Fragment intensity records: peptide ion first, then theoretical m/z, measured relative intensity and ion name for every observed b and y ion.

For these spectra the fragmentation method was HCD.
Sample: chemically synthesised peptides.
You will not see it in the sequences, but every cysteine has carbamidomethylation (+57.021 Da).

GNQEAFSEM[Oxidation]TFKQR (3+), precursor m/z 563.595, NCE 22
	m/z: 172.072 | I: 130 b2
	m/z: 300.130 | I: 110 b3
	m/z: 413.716 | I: 20 y6^2
	m/z: 429.173 | I: 80 b4
	m/z: 478.237 | I: 50 y7^2
	m/z: 500.210 | I: 40 b5
	m/z: 521.753 | I: 350 y8^2
	m/z: 595.287 | I: 689 y9^2
	m/z: 630.806 | I: 999 y10^2
	m/z: 695.327 | I: 699 y11^2
	m/z: 759.356 | I: 460 y12^2

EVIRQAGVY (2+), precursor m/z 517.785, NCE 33
	m/z: 182.081 | I: 999 y1
	m/z: 229.118 | I: 90 b2
	m/z: 281.150 | I: 110 y2
	m/z: 377.714 | I: 20 b7^2
	m/z: 498.303 | I: 70 b4
	m/z: 626.362 | I: 50 b5
	m/z: 693.368 | I: 140 y6
	m/z: 697.399 | I: 110 b6
	m/z: 754.421 | I: 809 b7
	m/z: 806.452 | I: 320 y7
	m/z: 853.489 | I: 490 b8
	m/z: 905.520 | I: 10 y8

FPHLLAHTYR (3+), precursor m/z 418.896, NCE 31
	m/z: 175.119 | I: 739 y1
	m/z: 245.128 | I: 290 b2
	m/z: 288.648 | I: 340 y4^2
	m/z: 324.167 | I: 180 y5^2
	m/z: 338.182 | I: 360 y2
	m/z: 380.709 | I: 240 y6^2
	m/z: 437.251 | I: 360 y7^2
	m/z: 439.230 | I: 989 y3
	m/z: 505.780 | I: 729 y8^2
	m/z: 554.307 | I: 280 y9^2
	m/z: 576.289 | I: 390 y4
	m/z: 608.355 | I: 40 b5
	m/z: 647.326 | I: 699 y5
	m/z: 760.410 | I: 999 y6
	m/z: 873.494 | I: 609 y7

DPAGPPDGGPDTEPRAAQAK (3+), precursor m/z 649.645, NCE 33
	m/z: 147.113 | I: 70 y1
	m/z: 213.087 | I: 330 b2
	m/z: 218.150 | I: 50 y2
	m/z: 284.124 | I: 300 b3
	m/z: 341.146 | I: 280 b4
	m/z: 346.208 | I: 10 y3
	m/z: 371.222 | I: 180 y7^2
	m/z: 417.246 | I: 10 y4
	m/z: 438.198 | I: 60 b5
	m/z: 486.267 | I: 130 y9^2
	m/z: 535.251 | I: 20 b6
	m/z: 592.307 | I: 60 y11^2
	m/z: 620.818 | I: 50 y12^2
	m/z: 649.328 | I: 370 y13^2
	m/z: 706.842 | I: 150 y14^2
	m/z: 741.437 | I: 240 y7
	m/z: 755.368 | I: 769 y15^2
	m/z: 764.321 | I: 20 b9
	m/z: 803.895 | I: 999 y16^2
	m/z: 832.405 | I: 380 y17^2
	m/z: 867.924 | I: 110 y18^2
	m/z: 870.479 | I: 30 y8
	m/z: 971.527 | I: 110 y9
	m/z: 1086.554 | I: 10 y10
	m/z: 1183.607 | I: 60 y11
	m/z: 1240.628 | I: 30 y12
	m/z: 1297.650 | I: 70 y13
	m/z: 1412.676 | I: 30 y14
	m/z: 1509.729 | I: 80 y15

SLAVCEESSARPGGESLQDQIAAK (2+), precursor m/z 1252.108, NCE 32
	m/z: 147.113 | I: 307 y1
	m/z: 201.123 | I: 461 b2
	m/z: 218.150 | I: 384 y2
	m/z: 272.160 | I: 999 b3
	m/z: 289.187 | I: 922 y3
	m/z: 371.229 | I: 230 b4
	m/z: 402.271 | I: 307 y4
	m/z: 530.330 | I: 538 y5
	m/z: 645.357 | I: 230 y6
	m/z: 660.302 | I: 77 b6
	m/z: 773.415 | I: 77 y7
	m/z: 973.531 | I: 77 y9
	m/z: 1051.476 | I: 230 b20^2
	m/z: 1066.997 | I: 154 y20^2
	m/z: 1108.018 | I: 77 b21^2
	m/z: 1116.532 | I: 154 y21^2
	m/z: 1152.050 | I: 230 y22^2
	m/z: 1190.547 | I: 922 b11
	m/z: 1313.670 | I: 384 y13
	m/z: 1530.685 | I: 154 b15
	m/z: 1730.801 | I: 154 b17
	m/z: 1858.860 | I: 77 b18
	m/z: 1973.887 | I: 307 b19

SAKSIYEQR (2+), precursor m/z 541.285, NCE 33
	m/z: 159.076 | I: 50 b2
	m/z: 175.119 | I: 50 y1
	m/z: 287.171 | I: 50 b3
	m/z: 303.178 | I: 150 y2
	m/z: 374.203 | I: 100 b4
	m/z: 432.220 | I: 60 y3
	m/z: 454.230 | I: 20 b8^2
	m/z: 462.251 | I: 290 y7^2
	m/z: 487.287 | I: 30 b5
	m/z: 497.769 | I: 60 y8^2
	m/z: 595.283 | I: 300 y4
	m/z: 708.367 | I: 280 y5
	m/z: 779.393 | I: 20 b7
	m/z: 795.400 | I: 999 y6
	m/z: 923.495 | I: 140 y7

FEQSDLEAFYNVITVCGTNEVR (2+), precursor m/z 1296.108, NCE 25
	m/z: 175.119 | I: 90 y1
	m/z: 274.187 | I: 30 y2
	m/z: 277.118 | I: 30 b2
	m/z: 403.230 | I: 30 y3
	m/z: 405.177 | I: 80 b3
	m/z: 517.273 | I: 80 y4
	m/z: 607.236 | I: 100 b5
	m/z: 618.321 | I: 20 y5
	m/z: 675.342 | I: 240 y6
	m/z: 720.320 | I: 130 b6
	m/z: 835.373 | I: 999 y7
	m/z: 849.362 | I: 170 b7
	m/z: 920.400 | I: 230 b8
	m/z: 934.441 | I: 300 y8
	m/z: 936.451 | I: 20 y16^2
	m/z: 1035.489 | I: 939 y9
	m/z: 1067.468 | I: 280 b9
	m/z: 1148.573 | I: 500 y10
	m/z: 1230.531 | I: 120 b10
	m/z: 1247.641 | I: 140 y11
	m/z: 1344.574 | I: 20 b11
	m/z: 1361.684 | I: 270 y12
	m/z: 1443.643 | I: 150 b12
	m/z: 1524.748 | I: 200 y13
	m/z: 1556.727 | I: 90 b13
	m/z: 1671.816 | I: 110 y14
	m/z: 1742.853 | I: 70 y15

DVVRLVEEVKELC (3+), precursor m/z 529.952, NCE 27
	m/z: 179.048 | I: 260 y1
	m/z: 215.103 | I: 210 b2
	m/z: 235.640 | I: 20 b4^2
	m/z: 292.133 | I: 50 y2
	m/z: 292.182 | I: 60 b5^2
	m/z: 314.171 | I: 10 b3
	m/z: 324.673 | I: 20 y5^2
	m/z: 341.716 | I: 30 b6^2
	m/z: 406.237 | I: 20 b7^2
	m/z: 421.175 | I: 10 y3
	m/z: 470.272 | I: 70 b4
	m/z: 470.759 | I: 20 b8^2
	m/z: 549.270 | I: 170 y4
	m/z: 583.356 | I: 210 b5
	m/z: 637.842 | I: 100 y10^2
	m/z: 648.339 | I: 140 y5
	m/z: 648.862 | I: 80 b11^2
	m/z: 682.425 | I: 170 b6
	m/z: 687.376 | I: 999 y11^2
	m/z: 705.404 | I: 100 b12^2
	m/z: 777.381 | I: 120 y6
	m/z: 811.467 | I: 90 b7
	m/z: 906.424 | I: 120 y7
	m/z: 940.510 | I: 80 b8
	m/z: 1039.578 | I: 40 b9